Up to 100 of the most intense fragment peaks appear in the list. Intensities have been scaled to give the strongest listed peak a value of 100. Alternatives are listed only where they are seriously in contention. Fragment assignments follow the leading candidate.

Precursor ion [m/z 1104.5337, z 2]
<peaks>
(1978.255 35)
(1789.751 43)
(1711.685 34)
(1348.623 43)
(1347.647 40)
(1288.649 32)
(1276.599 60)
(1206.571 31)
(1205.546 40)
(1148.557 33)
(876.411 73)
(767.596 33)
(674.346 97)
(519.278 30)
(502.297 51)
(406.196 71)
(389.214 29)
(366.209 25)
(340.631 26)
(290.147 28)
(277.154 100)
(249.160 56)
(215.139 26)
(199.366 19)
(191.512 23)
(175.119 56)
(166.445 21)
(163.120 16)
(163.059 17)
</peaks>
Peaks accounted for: 277.15 (b2+), 674.35 (y6+), 876.41 (y8+), 406.20 (b3+), 1276.60 (y12+), 175.12 (y1+), 249.16 (a2+), 502.30 (y4+), 1347.65 (y13+), 1205.55 (y11+), 519.28 (b4+), 389.21 (y3+), 290.15 (y2+)
Candidates:
1. YLELVDQAAESISDGDLVDR 99%
Formula: C94H150N24O37; Bonds covered: 12 of 19; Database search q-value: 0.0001; Source protein: Replication factor C subunit 1 (MMYC01_202366, A0A175W8T0); Position in protein: 753-772

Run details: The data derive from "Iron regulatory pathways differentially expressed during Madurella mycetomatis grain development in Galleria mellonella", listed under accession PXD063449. The sample comes from Madurella mycetomatis. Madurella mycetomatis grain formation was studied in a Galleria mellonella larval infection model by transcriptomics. Sample details: strain: MM55; material: mycelia; treatment: iron limitation; time: 7 days; medium: iron-deplete yeast nitrogen base with glucose and glutamine, pH 6.5; extract: SDS lysate, FASP tryptic digest. Peptides were generated by digestion with trypsin. Note that the data were acquired on Q Exactive with HCD fragmentation.